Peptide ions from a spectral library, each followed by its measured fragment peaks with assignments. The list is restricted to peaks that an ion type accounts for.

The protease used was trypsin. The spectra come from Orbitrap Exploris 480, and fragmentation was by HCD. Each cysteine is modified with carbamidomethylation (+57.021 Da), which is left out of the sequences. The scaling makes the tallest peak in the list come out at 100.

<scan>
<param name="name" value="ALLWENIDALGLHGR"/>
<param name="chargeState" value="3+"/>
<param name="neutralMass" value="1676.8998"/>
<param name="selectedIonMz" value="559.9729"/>
<mzs>102.06 157.13 159.09 175.12 185.13 200.14 228.13 232.14 244.09 272.17 288.13 298.21 300.17 316.13 369.20 430.17 533.29 539.31 588.81 589.31 597.81 652.39 682.34 690.86 723.43 838.45 951.54 1065.59 1194.62</mzs>
<intensities>12 100 49 19 98 15 10 23 16 22 9 14 29 11 22 16 13 61 8 10 19 30 12 15 36 71 22 29 16</intensities>
<ion>"imm. E" "a2+" "imm. W" "y1+" "b2+" "int NI-CO" "int NI" "y2+" "int EN" "int LW-CO" "int WE-CO" "b3+" "int LW" "int WE" "y3+" "int WEN" "y10++" "y5+" "y11-H2O++" "y11-NH3++" "y11++" "y6+" "y12-NH3++" "y12++" "y7+" "y8+" "y9+" "y10+" "y11+"</ion>
</scan>
Match probability: 0.99